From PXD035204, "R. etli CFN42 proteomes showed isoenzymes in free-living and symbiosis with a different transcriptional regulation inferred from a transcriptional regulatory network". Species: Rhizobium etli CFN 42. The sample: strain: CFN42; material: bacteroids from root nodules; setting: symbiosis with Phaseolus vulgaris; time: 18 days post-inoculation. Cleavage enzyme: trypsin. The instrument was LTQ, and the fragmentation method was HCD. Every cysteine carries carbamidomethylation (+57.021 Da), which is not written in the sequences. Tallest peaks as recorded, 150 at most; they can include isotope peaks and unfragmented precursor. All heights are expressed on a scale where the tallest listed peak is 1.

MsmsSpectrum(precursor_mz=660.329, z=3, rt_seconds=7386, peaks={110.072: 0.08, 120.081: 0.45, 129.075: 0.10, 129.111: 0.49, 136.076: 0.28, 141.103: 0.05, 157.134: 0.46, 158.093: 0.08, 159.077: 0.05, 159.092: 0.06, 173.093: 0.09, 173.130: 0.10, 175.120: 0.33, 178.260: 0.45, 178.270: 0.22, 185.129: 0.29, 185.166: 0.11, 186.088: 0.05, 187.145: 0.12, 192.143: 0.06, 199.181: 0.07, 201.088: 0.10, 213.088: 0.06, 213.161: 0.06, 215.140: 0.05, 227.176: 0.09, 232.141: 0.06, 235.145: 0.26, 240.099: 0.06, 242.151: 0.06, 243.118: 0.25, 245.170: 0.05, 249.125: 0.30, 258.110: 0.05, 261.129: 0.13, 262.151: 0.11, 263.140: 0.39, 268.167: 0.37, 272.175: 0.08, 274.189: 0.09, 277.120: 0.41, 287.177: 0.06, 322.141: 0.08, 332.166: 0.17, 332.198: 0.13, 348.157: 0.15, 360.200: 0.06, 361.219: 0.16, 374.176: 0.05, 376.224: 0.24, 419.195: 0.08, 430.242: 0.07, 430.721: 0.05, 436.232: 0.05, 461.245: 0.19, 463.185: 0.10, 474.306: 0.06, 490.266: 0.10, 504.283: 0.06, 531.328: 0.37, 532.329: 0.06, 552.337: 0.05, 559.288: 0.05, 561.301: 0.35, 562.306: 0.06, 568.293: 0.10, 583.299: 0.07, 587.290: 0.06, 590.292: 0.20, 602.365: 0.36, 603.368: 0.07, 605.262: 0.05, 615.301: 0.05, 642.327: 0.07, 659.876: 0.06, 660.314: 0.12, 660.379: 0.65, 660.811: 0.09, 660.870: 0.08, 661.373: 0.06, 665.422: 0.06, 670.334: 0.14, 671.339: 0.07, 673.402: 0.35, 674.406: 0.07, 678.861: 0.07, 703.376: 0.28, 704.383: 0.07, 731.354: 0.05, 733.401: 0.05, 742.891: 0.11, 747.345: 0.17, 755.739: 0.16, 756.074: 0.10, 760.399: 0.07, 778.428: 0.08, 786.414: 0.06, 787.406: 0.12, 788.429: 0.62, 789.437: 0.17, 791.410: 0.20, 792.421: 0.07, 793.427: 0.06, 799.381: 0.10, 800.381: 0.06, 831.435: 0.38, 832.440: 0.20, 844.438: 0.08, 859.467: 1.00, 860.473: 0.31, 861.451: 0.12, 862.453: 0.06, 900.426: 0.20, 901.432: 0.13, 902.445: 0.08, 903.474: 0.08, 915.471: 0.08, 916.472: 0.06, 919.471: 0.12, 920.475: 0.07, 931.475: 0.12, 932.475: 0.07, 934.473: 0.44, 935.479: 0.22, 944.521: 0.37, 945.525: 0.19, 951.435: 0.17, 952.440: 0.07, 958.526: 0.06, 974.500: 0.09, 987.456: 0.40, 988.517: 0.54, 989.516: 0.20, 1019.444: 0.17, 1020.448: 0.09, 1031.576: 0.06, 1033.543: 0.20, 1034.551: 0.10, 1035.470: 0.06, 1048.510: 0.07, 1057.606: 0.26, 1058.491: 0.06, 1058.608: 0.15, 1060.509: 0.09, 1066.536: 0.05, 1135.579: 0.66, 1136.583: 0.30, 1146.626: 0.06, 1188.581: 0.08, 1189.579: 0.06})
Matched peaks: y1 +R at 175.120, y2 +V at 274.189, y3 +S at 361.219, y4 +E at 490.266, y5 +A at 561.301, y7 +MV at 791.410, y8 +Q at 919.471, y9 +E at 1048.510, b7 at 747.345, b7^2 at 374.176, b8^2 +L at 430.721, b9 +A at 931.475, b10 +E at 1060.509, b11 +Q at 1188.581, y1-17 at 158.093, b5-18 at 615.301, a1 at 129.111, a9 at 903.474, y5 iso1 at 562.306, y7 iso1 at 792.421, y7 iso2 at 793.427, y8 iso1 at 920.475, b9 iso1 at 932.475, b11 iso1 at 1189.579
Peptide: RISEM(ox)GGLAEQMVAESVR
Probability correct: 90%
Other candidates: nothing close
Modifications: oxidation on M5; Matched intensity: 13%; Backbone bonds with an ion: 10 of 17; Order not fixed by the main ion series: R1-G7, M12-V13